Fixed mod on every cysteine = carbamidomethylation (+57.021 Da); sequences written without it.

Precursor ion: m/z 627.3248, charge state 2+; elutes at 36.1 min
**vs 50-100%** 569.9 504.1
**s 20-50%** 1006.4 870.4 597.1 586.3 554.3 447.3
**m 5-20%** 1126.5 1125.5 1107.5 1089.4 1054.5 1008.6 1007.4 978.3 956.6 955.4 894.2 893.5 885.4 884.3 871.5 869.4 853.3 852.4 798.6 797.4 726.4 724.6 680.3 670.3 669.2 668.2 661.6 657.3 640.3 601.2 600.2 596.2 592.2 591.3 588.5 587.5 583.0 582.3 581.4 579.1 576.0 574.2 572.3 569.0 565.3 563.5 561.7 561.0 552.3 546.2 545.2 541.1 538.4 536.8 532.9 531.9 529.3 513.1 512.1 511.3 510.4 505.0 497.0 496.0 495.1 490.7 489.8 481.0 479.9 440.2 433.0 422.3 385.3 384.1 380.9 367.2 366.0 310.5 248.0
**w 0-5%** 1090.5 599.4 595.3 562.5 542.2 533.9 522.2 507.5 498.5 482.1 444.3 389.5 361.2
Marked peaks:
y2+: 248.0
y3+: 361.2
y5+: 586.3
y6+: 657.3
y8+: 870.4
y10++: 569.9
b3+: 384.1
b5+: 597.1
b6+: 668.2
b8++: 447.3
b9+: 1006.4
b10+: 1107.5
y8-H2O+: 852.4
y8-NH3+: 853.3
b3-H2O+: 366.0
b5-H2O+: 579.1
b10-H2O+: 1089.4
y9++ or b9++: 504.1
y8+ iso1: 871.5
Peptide: DMHGRAPQITK [almost certain]
Chemical formula: C52H88N18O16S; Monoisotopic mass: 1252.6346 Da; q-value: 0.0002; Residues whose order the peaks leave open: M2-H3, G4-R5, P7-Q8

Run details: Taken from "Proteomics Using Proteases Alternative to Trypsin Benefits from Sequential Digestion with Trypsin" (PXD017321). The origin of the sample is Schizosaccharomyces pombe OY26. The sample: strain: oy26; material: whole cell lysate; extract: in-gel digest with AspN. The proteins were cleaved with Asp-N. The mass spectrometer used was LTQ Orbitrap Elite, with CID as the fragmentation method. Expect fragment mass errors of up to 0.5 m/z.